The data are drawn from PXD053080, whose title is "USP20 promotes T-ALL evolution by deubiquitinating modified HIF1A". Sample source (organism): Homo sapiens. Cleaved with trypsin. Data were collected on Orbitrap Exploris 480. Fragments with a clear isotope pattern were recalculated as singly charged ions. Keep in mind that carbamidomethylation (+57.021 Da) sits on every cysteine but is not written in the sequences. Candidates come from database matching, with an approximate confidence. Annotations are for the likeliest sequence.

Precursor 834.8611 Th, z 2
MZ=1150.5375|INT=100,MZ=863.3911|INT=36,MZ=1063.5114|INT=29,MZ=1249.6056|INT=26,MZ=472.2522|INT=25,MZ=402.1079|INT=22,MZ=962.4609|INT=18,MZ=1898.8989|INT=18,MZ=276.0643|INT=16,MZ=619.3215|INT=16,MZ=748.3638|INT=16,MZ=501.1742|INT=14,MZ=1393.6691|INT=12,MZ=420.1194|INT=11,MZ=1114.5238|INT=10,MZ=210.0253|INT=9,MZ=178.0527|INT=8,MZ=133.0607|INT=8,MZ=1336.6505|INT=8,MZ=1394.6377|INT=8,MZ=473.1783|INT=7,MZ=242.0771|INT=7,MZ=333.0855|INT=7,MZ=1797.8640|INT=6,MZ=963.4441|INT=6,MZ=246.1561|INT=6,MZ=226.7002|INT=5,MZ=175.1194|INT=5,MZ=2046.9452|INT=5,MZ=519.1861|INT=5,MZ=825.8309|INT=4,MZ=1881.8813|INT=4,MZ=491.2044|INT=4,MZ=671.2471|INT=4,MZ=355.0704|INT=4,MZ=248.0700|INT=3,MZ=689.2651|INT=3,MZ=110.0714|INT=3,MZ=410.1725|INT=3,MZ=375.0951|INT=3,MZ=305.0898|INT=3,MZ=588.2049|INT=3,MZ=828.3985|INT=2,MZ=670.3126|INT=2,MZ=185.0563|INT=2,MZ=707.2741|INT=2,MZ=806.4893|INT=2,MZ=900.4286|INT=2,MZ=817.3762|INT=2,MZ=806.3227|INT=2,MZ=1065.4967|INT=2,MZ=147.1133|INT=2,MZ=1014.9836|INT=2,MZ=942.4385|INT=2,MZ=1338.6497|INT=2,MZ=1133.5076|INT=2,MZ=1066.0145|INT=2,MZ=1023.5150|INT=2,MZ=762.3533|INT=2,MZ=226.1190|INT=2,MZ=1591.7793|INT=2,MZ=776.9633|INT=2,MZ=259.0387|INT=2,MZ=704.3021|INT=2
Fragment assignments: 175.1194: y1 +R; 246.1561: y2 +A; 472.2522: y4 +PE; 619.3215: y5 +F; 748.3638: y6 +E; 863.3911: y7 +D; 962.4609: y8 +V; 1063.5114: y9 +T; 1150.5375: y10 +S; 1249.6056: y11 +V; 1336.6505: y12 +S; 1393.6691: y13 +G; 276.0643: b2 +DC; 333.0855: b3 +G; 420.1194: b4 +S; 519.1861: b5 +V; 707.2741: b7 +ST; 1133.5076: y10-NH3; 402.1079: b4-H2O; 501.1742: b5-H2O; 588.2049: b6-H2O; 689.2651: b7-H2O; 248.0700: a2; 305.0898: a3
Top candidate: DCGSVSTVDEFPEAR
Estimated confidence: high, 99%
PTMs: only the fixed ones | Molecular formula: C68H105N19O28S | Theoretical neutral mass: 1667.7097 Da | Error: -1.2 ppm | Bonds covered: 12 of 14 | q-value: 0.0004 | Protein: OTU domain-containing protein 4 (OTUD4, Q01804) | Protein positions: 902-916 | Organism: Homo sapiens